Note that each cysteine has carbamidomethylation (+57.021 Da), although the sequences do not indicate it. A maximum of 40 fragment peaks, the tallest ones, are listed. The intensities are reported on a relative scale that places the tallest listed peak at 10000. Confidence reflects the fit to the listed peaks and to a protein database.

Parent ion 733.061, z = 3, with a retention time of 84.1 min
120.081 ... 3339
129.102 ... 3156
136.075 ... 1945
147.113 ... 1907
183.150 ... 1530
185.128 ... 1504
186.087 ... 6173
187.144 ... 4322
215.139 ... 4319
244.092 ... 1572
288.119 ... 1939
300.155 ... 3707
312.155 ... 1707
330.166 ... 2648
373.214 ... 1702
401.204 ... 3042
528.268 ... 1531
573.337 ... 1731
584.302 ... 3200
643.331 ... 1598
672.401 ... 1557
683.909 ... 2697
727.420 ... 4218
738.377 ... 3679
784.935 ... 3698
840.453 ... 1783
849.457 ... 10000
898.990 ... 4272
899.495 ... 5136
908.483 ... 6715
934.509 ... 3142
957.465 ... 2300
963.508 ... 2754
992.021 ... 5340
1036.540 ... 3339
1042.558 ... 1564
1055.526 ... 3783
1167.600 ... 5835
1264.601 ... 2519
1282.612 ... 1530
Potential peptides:
- LTDAVEDSPLDAGKLVLSPTR | 99%
Modifications: none
Formula: C95H161N25O34
Share of listed intensity explained: 53%
Cleavages seen: 10 of 20
Fragment matches:
120.081 ... 3339 = ?
129.102 ... 3156 = ?
136.075 ... 1945 = ?
147.113 ... 1907 = ?
183.150 ... 1530 = ?
185.128 ... 1504 = ?
186.087 ... 6173 = ?
187.144 ... 4322 = a2
215.139 ... 4319 = b2
244.092 ... 1572 = int(DAG)
288.119 ... 1939 = int(TDA)
300.155 ... 3707 = int(AVE)
312.155 ... 1707 = b3-H2O
330.166 ... 2648 = b3
373.214 ... 1702 = ?
401.204 ... 3042 = b4
528.268 ... 1531 = ?
573.337 ... 1731 = y5
584.302 ... 3200 = ?
643.331 ... 1598 = ?
672.401 ... 1557 = y6
683.909 ... 2697 = y13^2
727.420 ... 4218 = y14^2
738.377 ... 3679 = ?
784.935 ... 3698 = y15^2
840.453 ... 1783 = y16-H2O^2
849.457 ... 10000 = y16^2
898.990 ... 4272 = y17^2
899.495 ... 5136 = y17^2 M+1
908.483 ... 6715 = ?
934.509 ... 3142 = y18^2
957.465 ... 2300 = ?
963.508 ... 2754 = ?
992.021 ... 5340 = y19^2
1036.540 ... 3339 = ?
1042.558 ... 1564 = y20^2
1055.526 ... 3783 = ?
1167.600 ... 5835 = ?
1264.601 ... 2519 = ?
1282.612 ... 1530 = ?

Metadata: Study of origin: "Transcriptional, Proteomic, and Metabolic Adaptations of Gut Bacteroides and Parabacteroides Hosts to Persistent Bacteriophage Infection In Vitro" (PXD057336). Digest: trypsin. Spectra were acquired by HCD fragmentation; the instrument was Orbitrap Exploris 480.